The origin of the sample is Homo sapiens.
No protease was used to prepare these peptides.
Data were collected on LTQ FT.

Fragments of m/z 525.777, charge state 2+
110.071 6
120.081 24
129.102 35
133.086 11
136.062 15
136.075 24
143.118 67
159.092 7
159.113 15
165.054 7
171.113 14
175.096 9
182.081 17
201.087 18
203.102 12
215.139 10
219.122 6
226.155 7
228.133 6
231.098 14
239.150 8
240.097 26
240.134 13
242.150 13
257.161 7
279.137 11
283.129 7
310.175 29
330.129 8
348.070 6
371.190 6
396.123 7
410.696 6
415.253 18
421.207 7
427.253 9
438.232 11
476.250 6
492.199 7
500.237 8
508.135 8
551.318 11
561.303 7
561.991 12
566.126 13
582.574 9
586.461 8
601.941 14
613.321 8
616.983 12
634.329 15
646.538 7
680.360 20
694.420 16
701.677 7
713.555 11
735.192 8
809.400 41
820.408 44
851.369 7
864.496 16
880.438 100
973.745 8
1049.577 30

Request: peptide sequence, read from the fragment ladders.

The uncharged mass of the precursor at m/z 525.777 (2+) is 1049.539 Da.

Reading the y ions from the C-terminus, with water plus a proton (19.018) as the start:
y1 182.081: +163.063 = Y
y2 310.175: +128.094 = K
y3 438.232: +128.057 = Q
y4 551.318: +113.086 = L/I
y5 680.360: +129.042 = E
y6 809.400: +129.040 = E
y7 880.438: +71.038 = A
Gap between the last y ion and the whole peptide (MH+): 170.11 = a gap, perhaps A + V, or G + L/I

b series, N-terminal end first, starting from the mass of a proton (1.007):
b2 171.113: +170.106 = a gap, perhaps A + V, or G + L/I
b3 242.150: +71.037 = A
b4 371.190: +129.040 = E
b5 500.237: +129.047 = E
b6 613.321: +113.084 = L/I
Delta mass, final b ion to full peptide (MH+ minus water): 419.22 = residues left unassigned

So far the sequence reads (170.106 Da)AEELQKY, with masses in place of the unread parts. L = Leu or Ile.

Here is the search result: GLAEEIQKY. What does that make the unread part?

GL weighs 170.106, for the gap of 170.106.
Its calculated mass is 1049.539 Da, and the precursor gives 1049.539.

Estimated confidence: secure
Matched peaks:
y7	880.438
a2	143.118
y6	809.400
y2	310.175
Imm-Y	136.075
y5	680.360
y1	182.081
b2	171.113
b3	242.150
y3	438.232
y4	551.318
b5	500.237
b6	613.321
internal-AEE	330.129
y3-NH3	421.207
b4	371.190